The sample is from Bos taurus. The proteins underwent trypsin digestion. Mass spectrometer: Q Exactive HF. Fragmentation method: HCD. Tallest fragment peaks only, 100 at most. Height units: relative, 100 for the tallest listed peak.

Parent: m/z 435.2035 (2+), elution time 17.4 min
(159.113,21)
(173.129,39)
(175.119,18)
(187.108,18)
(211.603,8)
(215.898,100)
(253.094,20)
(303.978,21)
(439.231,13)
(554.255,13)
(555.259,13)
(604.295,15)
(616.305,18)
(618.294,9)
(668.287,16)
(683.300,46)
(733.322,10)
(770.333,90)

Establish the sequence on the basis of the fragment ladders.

Precursor record: m/z 435.2035 | charge 2+ | neutral mass 868.392 Da.

Start at 19.018 (water plus a proton) and follow the y series from the C-terminus:
y1 175.119: +156.101 = R
y3 439.231: +264.112 = a gap that could be T + Y
y4 554.255: +115.024 = D
y5 683.300: +129.045 = E
y6 770.333: +87.033 = S
MH+ minus the last y ion: 99.07 = V

So far the sequence reads VSED<gap 264.112>R, with masses in place of the unread parts.

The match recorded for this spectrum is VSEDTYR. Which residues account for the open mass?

- TY: calculated 264.111, observed 264.112
The whole peptide comes to 868.393 Da, against 868.392 measured.

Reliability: high, 99%
Peaks accounted for: y6 (770.333); y5 (683.300); a2 (159.113); b2 (187.108); y1 (175.119); y3 (439.231); y4 (554.255)